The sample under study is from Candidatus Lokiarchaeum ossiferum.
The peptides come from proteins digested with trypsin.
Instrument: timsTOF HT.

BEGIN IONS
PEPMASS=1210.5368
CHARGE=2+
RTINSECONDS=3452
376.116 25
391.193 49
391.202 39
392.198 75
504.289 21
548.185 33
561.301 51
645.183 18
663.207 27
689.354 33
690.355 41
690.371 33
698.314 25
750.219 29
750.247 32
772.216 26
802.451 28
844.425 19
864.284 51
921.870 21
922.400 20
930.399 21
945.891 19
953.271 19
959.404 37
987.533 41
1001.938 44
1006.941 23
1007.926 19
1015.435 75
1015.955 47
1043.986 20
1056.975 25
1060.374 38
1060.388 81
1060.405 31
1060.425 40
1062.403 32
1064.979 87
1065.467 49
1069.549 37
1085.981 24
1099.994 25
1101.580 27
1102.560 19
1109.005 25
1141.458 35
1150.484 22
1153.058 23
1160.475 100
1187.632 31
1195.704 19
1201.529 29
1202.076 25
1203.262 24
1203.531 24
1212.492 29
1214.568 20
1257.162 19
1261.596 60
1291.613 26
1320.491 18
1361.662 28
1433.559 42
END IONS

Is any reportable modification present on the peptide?
Yes. What should be reported: carbamidomethylation on C3 and carbamidomethylation on C13.

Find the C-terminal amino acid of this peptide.
Tryptophan, written W.

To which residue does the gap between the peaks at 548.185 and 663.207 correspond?
A gap of 115.022 fits aspartate (D), residue mass 115.027.

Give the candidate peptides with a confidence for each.
DSC(+57.02)QGDSGGPVVC(+57.02)NGQLQGIVSW
ID confidence: near certain, 99%

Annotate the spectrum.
{"391.193": "y3+", "504.289": "y4+", "548.185": "b5+", "561.301": "y5+", "645.183": "b6-H2O+", "663.207": "b6+", "689.354": "y6+", "750.247": "b7+", "802.451": "y7+", "864.284": "b9+", "987.533": "y9+", "1060.405": "b11+", "1101.580": "y10+", "1141.458": "b12-H2O+", "1201.529": "parent-H2O++", "1261.596": "y11+", "1433.559": "b14+"}

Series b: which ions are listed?
b5, b6, b7, b9, b11 and b14.

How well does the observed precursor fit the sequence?
Taking 1210.5339 as the calculated m/z, the error equals +2.4 ppm.